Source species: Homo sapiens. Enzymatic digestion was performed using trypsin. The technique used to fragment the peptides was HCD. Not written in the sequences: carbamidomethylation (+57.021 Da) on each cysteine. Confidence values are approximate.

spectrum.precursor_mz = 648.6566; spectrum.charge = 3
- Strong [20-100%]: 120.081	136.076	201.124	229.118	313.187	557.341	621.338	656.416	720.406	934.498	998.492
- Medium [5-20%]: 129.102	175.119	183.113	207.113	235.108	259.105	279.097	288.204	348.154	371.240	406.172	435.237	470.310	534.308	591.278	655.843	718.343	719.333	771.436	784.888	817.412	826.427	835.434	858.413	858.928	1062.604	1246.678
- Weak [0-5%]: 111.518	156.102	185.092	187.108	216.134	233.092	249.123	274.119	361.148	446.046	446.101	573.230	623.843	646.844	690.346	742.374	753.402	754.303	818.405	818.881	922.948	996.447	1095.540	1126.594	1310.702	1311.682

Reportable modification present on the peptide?
Yes. Modification list: oxidation on M15.

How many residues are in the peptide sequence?
Residues: 17.

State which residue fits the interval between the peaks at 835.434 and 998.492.
With a residue mass of 163.063, tyrosine (Y) matches the gap of 163.058.

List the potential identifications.
VEFSGNPSKYDVSVM[+15.9949]LR (99%)

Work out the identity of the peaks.
201.124: a2 | 229.118: b2 | 621.338: y5 | 557.341: y5-CH4SO | 998.492: y8 | 934.498: y8-CH4SO | 313.187: internal PSK | 120.081: Imm-F | 136.076: Imm-Y | 720.406: y6 | 835.434: y7 | 771.436: y7-CH4SO | 1246.678: y11-CH4SO | 435.237: y3 | 534.308: y4 | 406.172: internal FSGN | 175.119: y1 | 207.113: internal FS-CO | 470.310: y4-CH4SO | 655.843: y11 2+ | 591.278: internal PSKYD | 235.108: internal FS | 784.888: y14 2+ | 279.097: internal YD | 288.204: y2 | 259.105: internal SGN | 371.240: y3-CH4SO | 690.346: internal PSKYDV | 623.843: y11-CH4SO 2+ | 216.134: internal SK | 922.948: y16 2+ | 818.405: y7-NH3 | 185.092: internal PS | 1126.594: y9 | 646.844: y11-H2O 2+ | 187.108: internal VS

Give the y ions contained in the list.
y1, y2, y3, y4, y5, y6, y7, y8, y9, y11, y14 and y16.